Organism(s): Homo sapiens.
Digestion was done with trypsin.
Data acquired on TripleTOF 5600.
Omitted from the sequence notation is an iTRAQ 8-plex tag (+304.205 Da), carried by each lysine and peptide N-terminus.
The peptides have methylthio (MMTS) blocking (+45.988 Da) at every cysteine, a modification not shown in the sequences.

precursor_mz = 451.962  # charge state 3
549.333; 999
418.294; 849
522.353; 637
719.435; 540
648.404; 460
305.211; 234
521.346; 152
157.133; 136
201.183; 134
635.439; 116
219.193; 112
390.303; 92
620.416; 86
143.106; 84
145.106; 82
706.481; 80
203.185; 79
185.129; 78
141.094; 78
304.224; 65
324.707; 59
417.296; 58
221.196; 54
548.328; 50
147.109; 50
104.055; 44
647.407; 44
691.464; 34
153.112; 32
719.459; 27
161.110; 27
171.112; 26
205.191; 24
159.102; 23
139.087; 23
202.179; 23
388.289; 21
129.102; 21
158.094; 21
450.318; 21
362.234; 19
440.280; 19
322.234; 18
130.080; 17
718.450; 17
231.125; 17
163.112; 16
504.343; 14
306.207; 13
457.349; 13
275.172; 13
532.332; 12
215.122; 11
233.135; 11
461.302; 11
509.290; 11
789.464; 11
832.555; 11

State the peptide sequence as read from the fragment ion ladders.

The neutral mass calculated from the precursor m/z 451.962 and charge 3+ is 1352.864 Da.

With water plus a proton (19.018) as the starting point, the y ladder from the C-terminus reads:
y2 522.353: +503.335 = a gap that fits A + K(+304.21) (order open)
y3 635.439: +113.086 = L/I
y4 706.481: +71.042 = A
From the last y ion up to MH+: 647.39 = a gap, left open

b ladder (N-terminus first), start = proton (1.007):
b1 418.294: +417.287 = L/I with the terminal +304.21
b2 549.333: +131.039 = M
b3 648.404: +99.071 = V
b4 719.435: +71.031 = A
Between the last b ion and the whole peptide (MH+ - H2O): 616.43 = a gap, left open

Result: LMVAL[503.335 Da], incomplete where a mass is shown. I and L are not distinguished.

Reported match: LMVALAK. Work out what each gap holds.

Gap 503.335 -> AK(+304.21) (503.337)
Calculated mass 1352.868 Da; observed 1352.864 Da.

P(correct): 0.98
Interpreted peaks: {"522.353": "y2 +AK", "635.439": "y3 +L", "706.481": "y4 +A", "418.294": "b1 +L", "549.333": "b2 +M", "648.404": "b3 +V", "719.435": "b4 +A", "504.343": "y2-H2O", "390.303": "a1", "521.346": "a2", "620.416": "a3", "157.133": "int AL-CO", "171.112": "int VA", "185.129": "int AL", "104.055": "immonium M", "305.211": "whole tag"}